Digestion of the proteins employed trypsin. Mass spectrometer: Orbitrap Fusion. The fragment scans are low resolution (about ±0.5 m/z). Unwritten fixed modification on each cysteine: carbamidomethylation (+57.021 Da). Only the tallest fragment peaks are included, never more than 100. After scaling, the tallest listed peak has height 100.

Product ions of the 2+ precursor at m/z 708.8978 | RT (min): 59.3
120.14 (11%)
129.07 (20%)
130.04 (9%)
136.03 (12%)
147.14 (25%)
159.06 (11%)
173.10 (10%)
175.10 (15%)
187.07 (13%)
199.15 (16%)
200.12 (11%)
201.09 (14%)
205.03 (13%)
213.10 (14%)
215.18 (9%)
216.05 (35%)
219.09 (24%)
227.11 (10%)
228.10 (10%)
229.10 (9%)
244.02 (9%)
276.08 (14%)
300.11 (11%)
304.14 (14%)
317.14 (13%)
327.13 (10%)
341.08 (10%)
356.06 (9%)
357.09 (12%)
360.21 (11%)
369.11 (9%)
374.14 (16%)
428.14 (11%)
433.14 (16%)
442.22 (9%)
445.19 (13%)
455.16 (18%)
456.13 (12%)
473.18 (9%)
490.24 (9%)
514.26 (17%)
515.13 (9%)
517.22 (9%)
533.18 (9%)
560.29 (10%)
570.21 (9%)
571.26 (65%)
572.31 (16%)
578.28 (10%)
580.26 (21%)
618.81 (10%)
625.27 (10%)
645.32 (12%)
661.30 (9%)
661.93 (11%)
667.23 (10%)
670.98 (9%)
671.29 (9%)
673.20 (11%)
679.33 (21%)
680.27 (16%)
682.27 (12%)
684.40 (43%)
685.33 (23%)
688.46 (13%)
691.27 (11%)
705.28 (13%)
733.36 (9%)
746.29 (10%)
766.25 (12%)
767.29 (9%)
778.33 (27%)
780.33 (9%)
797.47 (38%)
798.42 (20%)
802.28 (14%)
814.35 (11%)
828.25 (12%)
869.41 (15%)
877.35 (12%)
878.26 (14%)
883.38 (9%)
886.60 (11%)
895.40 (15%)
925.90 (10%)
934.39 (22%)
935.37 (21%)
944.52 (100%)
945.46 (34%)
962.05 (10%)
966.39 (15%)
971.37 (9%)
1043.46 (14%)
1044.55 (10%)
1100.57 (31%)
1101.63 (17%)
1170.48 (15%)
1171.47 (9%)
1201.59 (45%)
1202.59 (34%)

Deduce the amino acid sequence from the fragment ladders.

Converting the precursor at m/z 708.8978 (2+) to neutral mass gives 1415.781 Da.

Reading the y ions from the C-terminus, with water plus a proton (19.018) as the start:
y1 175.10: +156.08 = R
y2 304.14: +129.04 = E
y4 514.26: +210.12 = possibly L/I + P (order not shown)
y5 571.26: +57.00 = G
y6 684.40: +113.14 = L/I
y7 797.47: +113.07 = L/I
y8 944.52: +147.05 = F
y(n) 1100.57: +156.05 = possibly R, or G + V (order not shown)
y(n) 1201.59: +101.02 = T
How far from the last y ion to MH+? 215.20 = possibly K/Q + S, or N + T (order not shown)

The b series goes from the N-terminus, and its starting value is a proton (1.007):
b2 216.05: +215.04 = possibly K/Q + S, or N + T (order not shown)
b3 317.14: +101.09 = T
b4 374.14: +57.00 = G
b5 473.18: +99.04 = V
b7 733.36: +260.18 = possibly E + M, or F + L/I, or L/I + M(+15.99), or P + Y (order not shown)

Putting the steps together: [215.04]TGVFLLG[210.12]ER. This is not a full sequence. Each L may be isoleucine.

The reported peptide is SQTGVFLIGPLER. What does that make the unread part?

215.04 Da is SQ, whose residues add up to 215.091.
210.12 Da is PL, whose residues add up to 210.137.
Whole peptide: calculated 1415.777 Da, measured 1415.781.

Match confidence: 99%
Assignments:
175.10  y1 +R
304.14  y2 +E
514.26  y4 +PL
571.26  y5 +G
684.40  y6 +I
797.47  y7 +L
944.52  y8 +F
1100.57  y10 +GV
1201.59  y11 +T
216.05  b2 +SQ
317.14  b3 +T
374.14  b4 +G
473.18  b5 +V
733.36  b7 +FL
300.11  b3-NH3
356.06  b4-H2O
357.09  b4-NH3
455.16  b5-H2O
445.19  a5
120.14  Imm-F
572.31  y5 iso1
685.33  y6 iso1
798.42  y7 iso1
945.46  y8 iso1
1101.63  y10 iso1
1202.59  y11 iso1